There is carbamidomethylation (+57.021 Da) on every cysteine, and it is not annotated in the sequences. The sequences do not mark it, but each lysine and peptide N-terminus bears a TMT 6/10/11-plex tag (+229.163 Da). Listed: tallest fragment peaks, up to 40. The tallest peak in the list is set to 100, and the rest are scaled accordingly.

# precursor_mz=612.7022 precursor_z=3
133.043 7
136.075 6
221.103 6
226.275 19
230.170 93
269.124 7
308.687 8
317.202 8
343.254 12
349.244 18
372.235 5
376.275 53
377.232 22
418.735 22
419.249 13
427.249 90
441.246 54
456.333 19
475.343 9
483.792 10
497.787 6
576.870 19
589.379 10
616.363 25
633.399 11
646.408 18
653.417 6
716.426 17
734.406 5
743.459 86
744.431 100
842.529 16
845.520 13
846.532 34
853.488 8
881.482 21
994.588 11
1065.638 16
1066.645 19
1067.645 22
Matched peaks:
y1 376.275
y2 475.343
y3 589.379
y4 646.408
y5 743.459
y5(2+) 372.235
y6 842.529
b1 343.254
b2 456.333
b3 616.363
b4 744.431
b5 881.482
b5(2+) 441.246
b6(2+) 497.787
a4 716.426
a5 853.488
int PGN 269.124
C(cam) immonium 133.043
tag ion 230.170
First choice: LICQHIVPGNVK - very strong
Formula: C77[13C]8H144N20[15N]2O20S; Error: -0.5 ppm; Explained intensity: 60%; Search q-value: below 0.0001; Protein: Midasin (MDN1, Q9NU22); Residues: 1009-1020; Stretches of unproven order: none

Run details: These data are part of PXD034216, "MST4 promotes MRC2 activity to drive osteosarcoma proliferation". Organism of origin: Homo sapiens. Peptides were produced with trypsin as the protease. Instrument used: Orbitrap Fusion. Fragmentation used: HCD.